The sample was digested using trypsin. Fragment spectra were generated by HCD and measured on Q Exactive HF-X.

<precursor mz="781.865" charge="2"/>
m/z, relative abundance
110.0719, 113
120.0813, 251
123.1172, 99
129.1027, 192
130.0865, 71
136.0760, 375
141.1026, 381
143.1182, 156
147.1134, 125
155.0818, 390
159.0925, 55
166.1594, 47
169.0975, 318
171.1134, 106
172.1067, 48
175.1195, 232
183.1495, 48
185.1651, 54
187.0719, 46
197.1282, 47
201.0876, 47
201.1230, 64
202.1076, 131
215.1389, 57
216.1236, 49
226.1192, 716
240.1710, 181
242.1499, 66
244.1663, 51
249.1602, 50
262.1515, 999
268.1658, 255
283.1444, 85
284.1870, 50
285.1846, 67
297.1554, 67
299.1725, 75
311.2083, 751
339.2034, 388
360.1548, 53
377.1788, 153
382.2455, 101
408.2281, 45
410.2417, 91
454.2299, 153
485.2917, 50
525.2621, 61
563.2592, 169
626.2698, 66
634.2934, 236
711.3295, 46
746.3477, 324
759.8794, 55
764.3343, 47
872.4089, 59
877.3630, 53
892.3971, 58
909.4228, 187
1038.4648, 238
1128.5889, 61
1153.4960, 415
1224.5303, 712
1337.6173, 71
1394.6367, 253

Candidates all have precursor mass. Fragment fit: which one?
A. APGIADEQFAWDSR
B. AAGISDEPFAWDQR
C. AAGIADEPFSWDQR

A, sequence APGIADEQFAWDSR. Counting the matched b and y ions gives 16 for A, 2 for B and 3 for C.

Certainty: 99%
Peak identities:
175.1195 y1
262.1515 y2
377.1788 y3
563.2592 y4
634.2934 y5
909.4228 y7
1038.4648 y8
1153.4960 y9
1224.5303 y10
1337.6173 y11
1394.6367 y12
746.3477 y13 2+
169.0975 b2
226.1192 b3
339.2034 b4
410.2417 b5
360.1548 y3-NH3
764.3343 y6-NH3
892.3971 y7-NH3
141.1026 a2
311.2083 a4
382.2455 a5
143.1182 int(GI-CO)
155.0818 int(PG)
171.1134 int(GI)
187.0719 int(AD)
242.1499 int(GIA)
268.1658 int(PGI)
454.2299 int(PGIAD)
120.0813 imm F
159.0925 imm W